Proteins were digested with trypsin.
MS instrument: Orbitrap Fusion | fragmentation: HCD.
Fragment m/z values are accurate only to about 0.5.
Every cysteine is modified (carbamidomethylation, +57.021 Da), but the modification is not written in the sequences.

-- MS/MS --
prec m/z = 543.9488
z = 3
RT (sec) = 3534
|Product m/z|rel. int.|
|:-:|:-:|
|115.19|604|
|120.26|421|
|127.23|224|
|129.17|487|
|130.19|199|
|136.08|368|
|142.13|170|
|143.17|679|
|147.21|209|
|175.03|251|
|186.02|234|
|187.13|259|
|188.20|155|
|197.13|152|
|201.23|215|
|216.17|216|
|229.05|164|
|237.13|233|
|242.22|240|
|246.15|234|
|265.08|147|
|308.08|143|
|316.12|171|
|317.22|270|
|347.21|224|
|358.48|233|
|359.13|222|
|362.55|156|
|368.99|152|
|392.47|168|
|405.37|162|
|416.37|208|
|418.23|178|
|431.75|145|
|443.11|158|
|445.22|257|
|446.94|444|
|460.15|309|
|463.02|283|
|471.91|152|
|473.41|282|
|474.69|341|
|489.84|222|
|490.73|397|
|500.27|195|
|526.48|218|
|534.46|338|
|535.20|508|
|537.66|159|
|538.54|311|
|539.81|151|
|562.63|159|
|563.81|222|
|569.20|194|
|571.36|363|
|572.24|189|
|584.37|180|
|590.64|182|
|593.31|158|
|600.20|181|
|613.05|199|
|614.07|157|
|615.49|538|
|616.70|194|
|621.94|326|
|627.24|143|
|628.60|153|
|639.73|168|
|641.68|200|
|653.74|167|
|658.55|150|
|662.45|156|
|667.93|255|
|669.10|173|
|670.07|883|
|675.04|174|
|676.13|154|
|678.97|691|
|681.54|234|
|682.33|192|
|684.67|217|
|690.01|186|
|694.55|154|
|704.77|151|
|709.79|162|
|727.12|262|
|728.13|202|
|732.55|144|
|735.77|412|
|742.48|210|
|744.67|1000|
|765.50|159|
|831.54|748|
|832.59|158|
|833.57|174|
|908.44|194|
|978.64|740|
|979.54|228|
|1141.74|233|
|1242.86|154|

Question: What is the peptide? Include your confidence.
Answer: AAMNTYFSEGLKGLK - 0.99

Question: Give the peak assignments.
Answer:
m/z 744.67: y13^2 or y7
m/z 831.54: y8
m/z 978.64: y9
m/z 678.97: y12^2
m/z 143.17: b2
m/z 115.19: a2
m/z 615.49: y6
m/z 129.17: y1-H2O
m/z 120.26: Imm-F
m/z 136.08: Imm-Y
m/z 571.36: y10^2
m/z 621.94: y11^2
m/z 317.22: y3
m/z 242.22: y2-H2O
m/z 246.15: a3
m/z 1141.74: y10
m/z 979.54: y9 iso1
m/z 489.84: y9^2
m/z 742.48: b14^2
m/z 147.21: y1
m/z 416.37: y8^2
m/z 832.59: y8 iso1
m/z 593.31: b11^2

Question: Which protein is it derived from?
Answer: MxaD protein (mxaD, Q49142), residues 153 to 167 (not unique: other genes encoding it, 2).